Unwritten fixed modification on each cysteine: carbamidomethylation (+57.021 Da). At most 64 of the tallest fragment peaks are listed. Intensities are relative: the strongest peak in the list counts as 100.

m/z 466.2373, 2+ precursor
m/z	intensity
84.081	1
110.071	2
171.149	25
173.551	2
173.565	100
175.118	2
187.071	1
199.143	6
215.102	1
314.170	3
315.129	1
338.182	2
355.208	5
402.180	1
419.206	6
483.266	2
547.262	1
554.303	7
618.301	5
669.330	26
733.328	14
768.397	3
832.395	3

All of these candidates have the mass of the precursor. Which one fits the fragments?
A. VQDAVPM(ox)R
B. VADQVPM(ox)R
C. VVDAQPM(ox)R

C - VVDAQPM(ox)R.

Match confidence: secure, 99%
Peak labels: 171.149 = a2, 175.118 = y1, 199.143 = b2, 314.170 = b3, 315.129 = int. DAQ, 355.208 = y3-CH4SO, 402.180 = y3-NH3, 419.206 = y3, 483.266 = y4-CH4SO, 547.262 = y4, 554.303 = y5-CH4SO, 618.301 = y5, 669.330 = y6-CH4SO, 733.328 = y6, 768.397 = y7-CH4SO, 832.395 = y7